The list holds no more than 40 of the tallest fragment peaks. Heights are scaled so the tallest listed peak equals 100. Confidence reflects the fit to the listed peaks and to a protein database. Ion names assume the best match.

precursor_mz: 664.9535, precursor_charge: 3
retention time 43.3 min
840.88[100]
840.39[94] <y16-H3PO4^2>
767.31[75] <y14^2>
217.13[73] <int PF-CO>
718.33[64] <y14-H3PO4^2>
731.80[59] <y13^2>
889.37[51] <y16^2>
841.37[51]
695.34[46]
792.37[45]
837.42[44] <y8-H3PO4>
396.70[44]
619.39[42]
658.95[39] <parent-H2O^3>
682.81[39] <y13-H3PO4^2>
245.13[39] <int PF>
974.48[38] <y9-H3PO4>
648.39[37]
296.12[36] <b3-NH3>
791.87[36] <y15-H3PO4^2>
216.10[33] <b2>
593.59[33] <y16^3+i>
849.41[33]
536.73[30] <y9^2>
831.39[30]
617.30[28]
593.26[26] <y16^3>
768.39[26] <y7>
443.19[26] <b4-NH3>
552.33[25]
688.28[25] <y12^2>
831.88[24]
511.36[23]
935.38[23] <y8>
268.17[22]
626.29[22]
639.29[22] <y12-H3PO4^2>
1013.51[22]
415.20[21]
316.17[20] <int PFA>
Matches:
1. QSPFASSSEHS[+79.9663]SENGSLR[+6.0201] [80%]
2. QSPFASSSEHSS[+79.9663]ENGSLR[+6.0201] [10%]
3. QSPFASSSEHSSENGS[+79.9663]LR[+6.0201] [5%]
Species: Homo sapiens | Neutral mass: 1991.839 Da

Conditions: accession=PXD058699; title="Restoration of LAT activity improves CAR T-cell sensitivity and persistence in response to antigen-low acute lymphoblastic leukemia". The sample comes from Homo sapiens. The enzyme used for digestion was trypsin. These are HCD spectra acquired on Q Exactive HF-X.